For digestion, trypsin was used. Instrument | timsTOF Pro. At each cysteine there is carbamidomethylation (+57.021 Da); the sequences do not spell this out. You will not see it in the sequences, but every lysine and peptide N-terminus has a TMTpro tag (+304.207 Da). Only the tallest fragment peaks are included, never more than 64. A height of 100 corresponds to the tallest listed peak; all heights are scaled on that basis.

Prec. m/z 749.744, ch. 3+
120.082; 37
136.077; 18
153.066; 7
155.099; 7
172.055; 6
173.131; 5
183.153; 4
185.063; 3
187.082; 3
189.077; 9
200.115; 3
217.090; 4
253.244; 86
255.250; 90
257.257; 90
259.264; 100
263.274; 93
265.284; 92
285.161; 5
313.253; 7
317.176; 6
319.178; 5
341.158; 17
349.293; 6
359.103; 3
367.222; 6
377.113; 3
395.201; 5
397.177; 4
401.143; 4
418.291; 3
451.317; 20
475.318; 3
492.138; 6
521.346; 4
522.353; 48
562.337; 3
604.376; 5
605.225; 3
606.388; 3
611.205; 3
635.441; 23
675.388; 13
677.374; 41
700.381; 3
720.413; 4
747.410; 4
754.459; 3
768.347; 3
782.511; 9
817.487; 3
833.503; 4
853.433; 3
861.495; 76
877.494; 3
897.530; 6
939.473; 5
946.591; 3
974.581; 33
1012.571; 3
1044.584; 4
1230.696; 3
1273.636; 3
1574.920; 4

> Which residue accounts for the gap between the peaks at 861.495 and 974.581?
The residue matching the gap of 113.086 is leucine or isoleucine (L/I), residue mass 113.084.

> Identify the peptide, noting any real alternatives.
  GLSDALICTDDFIAK	near certain, 99%

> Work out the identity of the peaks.
120.082 is immonium F, 359.103 is internal CTD-H2O, 377.113 is internal CTD, 451.317 is y1, 475.318 is b2, 492.138 is internal CTDD, 522.353 is y2, 635.441 is y3, 677.374 is b4, 782.511 is y4, 833.503 is a6, 861.495 is b6, 897.530 is y5, 946.591 is a7, 974.581 is b7, 1012.571 is y6, 1273.636 is y8

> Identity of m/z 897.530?
You are looking at y5 at m/z 897.530, which corresponds to the last 5 residues (DFIAK), charge 1+.